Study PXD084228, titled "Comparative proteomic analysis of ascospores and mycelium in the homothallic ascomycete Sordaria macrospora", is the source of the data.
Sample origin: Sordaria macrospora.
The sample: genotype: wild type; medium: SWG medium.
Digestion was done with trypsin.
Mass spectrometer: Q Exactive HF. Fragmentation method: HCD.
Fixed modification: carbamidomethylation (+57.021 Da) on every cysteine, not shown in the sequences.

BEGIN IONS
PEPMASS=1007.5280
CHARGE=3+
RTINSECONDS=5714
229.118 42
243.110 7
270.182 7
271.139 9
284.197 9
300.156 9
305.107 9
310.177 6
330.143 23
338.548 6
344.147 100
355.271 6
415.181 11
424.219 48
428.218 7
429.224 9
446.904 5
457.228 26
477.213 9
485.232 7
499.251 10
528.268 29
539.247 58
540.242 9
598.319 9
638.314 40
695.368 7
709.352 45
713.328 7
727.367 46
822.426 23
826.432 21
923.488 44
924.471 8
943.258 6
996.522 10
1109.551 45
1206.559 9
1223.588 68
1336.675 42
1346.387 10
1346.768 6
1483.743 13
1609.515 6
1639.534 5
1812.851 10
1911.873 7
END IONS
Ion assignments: 344.147 [b3]; 1223.588 [y12]; 539.247 [y5]; 424.219 [y4]; 727.367 [b7]; 1109.551 [y11]; 709.352 [y7]; 923.488 [y9]; 229.118 [b2]; 1336.675 [y13]; 638.314 [y6]; 528.268 [b5]; 457.228 [b4]; 330.143 [SNQ internal]; 822.426 [y8]; 826.432 [b8]; 1483.743 [y14]; 996.522 [b10]; 1812.851 [y17]; 1206.559 [y12-NH3]; 300.156 [DIA internal]; 284.197 [AVL internal]; 271.139 [AQA internal]; 477.213 [SNQF internal]; 243.110 [NQ internal]; 270.182 [VLG internal]; 310.177 [y2]
Proposed sequence: DIDIAQAVLGLVSNQFINGETLAVDGGYK
Reliability: 99%
Formula: C134H214N34O45
Monoisotopic mass: 3019.5502 Da
Share of listed intensity explained: 84%
Bonds covered: 19 of 28
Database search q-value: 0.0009
Observed mass: 3019.562 Da
Order taken from the database: D1-I2, Q6-A7, L9-G10, L11-V12, S13-Q15, G19-E20, Y28-K29